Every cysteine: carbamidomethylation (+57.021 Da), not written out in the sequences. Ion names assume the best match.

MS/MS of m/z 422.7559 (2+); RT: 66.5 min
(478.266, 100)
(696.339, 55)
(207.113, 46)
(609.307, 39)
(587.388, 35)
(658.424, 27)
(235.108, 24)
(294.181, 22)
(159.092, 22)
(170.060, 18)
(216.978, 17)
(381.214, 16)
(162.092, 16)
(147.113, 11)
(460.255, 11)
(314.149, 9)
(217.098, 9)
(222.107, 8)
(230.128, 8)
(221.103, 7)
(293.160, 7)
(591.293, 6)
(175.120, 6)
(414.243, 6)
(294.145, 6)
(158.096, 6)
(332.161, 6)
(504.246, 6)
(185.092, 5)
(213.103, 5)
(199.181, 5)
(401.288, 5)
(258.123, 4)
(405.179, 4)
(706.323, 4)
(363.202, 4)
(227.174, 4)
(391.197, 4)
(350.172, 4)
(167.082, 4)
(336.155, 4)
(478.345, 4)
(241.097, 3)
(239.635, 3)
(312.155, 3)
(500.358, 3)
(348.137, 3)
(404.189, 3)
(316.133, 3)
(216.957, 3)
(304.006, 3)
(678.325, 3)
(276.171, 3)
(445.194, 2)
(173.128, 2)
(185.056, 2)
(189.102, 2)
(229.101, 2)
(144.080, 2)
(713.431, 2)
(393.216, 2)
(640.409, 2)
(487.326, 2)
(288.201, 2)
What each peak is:
y1 +R 175.120
y2 +L 288.201
y3 +L 401.288
y4 +V 500.358
y5 +S 587.388
y6 +A 658.424
b2 +WA 258.123
y6-H2O 640.409
a2 230.128
prec-NH3++ 414.243
imm(W) 159.092
Best match: WASVLLR - 0.99
PTMs: none
Theoretical neutral mass: 843.4967 Da
Precursor error: +0.7 ppm
From protein: Vitamin K epoxide reductase complex subunit 1 (VKORC1, Q6B4J2)
Location: 101-107
Order not fixed by the main ion series: none

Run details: The sample under study is from Bos taurus. Sample details: material: testes parenchyma. Proteolysis: trypsin. Instrument: Q Exactive, HCD.